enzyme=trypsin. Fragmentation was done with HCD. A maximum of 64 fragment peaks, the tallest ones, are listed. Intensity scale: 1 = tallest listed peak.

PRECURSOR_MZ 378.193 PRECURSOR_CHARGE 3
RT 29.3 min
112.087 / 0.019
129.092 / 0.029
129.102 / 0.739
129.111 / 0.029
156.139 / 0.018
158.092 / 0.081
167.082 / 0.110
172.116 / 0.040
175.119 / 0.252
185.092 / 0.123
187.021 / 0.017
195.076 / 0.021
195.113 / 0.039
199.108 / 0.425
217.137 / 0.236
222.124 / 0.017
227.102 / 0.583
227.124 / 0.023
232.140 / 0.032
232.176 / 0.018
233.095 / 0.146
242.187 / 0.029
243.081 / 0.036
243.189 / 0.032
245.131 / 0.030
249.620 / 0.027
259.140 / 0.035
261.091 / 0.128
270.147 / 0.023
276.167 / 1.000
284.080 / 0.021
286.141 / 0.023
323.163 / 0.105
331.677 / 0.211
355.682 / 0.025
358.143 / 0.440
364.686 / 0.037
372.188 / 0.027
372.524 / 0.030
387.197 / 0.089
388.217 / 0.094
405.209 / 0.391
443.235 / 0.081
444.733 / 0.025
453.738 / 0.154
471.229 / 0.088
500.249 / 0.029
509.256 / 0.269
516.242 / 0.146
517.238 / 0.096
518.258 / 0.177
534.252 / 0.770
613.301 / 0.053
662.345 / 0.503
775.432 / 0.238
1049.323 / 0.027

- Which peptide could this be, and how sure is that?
  PEMLKEETR
Posterior probability: 99%

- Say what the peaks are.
  175.119 -> y1 +R, 276.167 -> y2 +T, 405.209 -> y3 +E, 534.252 -> y4 +E, 662.345 -> y5 +K, 331.677 -> y5++, 775.432 -> y6 +L, 388.217 -> y6++, 453.738 -> y7++ +M, 518.258 -> y8++ +E, 227.102 -> b2 +PE, 358.143 -> b3 +M, 471.229 -> b4 +L, 364.686 -> b6++ +KE, 158.092 -> y1-NH3, 259.140 -> y2-NH3, 387.197 -> y3-H2O, 516.242 -> y4-H2O, 323.163 -> y5-NH3++, 444.733 -> y7-H2O++, 509.256 -> y8-H2O++, 355.682 -> b6-H2O++, 199.108 -> a2, 443.235 -> a4, 372.188 -> prec-H2O+++, 217.137 -> int(ML-CO), 233.095 -> int(EM-CO), 242.187 -> int(LK), 243.081 -> int(EM-H2O), 245.131 -> int(ML), 261.091 -> int(EM), 112.087 -> imm(R-NH3), 372.524 -> prec-H2O+++ 13C

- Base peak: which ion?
  That peak, m/z 276.167, is y2: the last 2 residues (TR), charge 1+.

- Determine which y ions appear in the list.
  y1, y2, y3, y4, y5, y6, y7 and y8.

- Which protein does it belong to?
  CUE domain-containing protein 2 (CUEDC2, Q9H467), residues 117 to 125.

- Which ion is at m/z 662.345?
  At m/z 662.345: y5, corresponding to the last 5 residues (KEETR), charge 1+.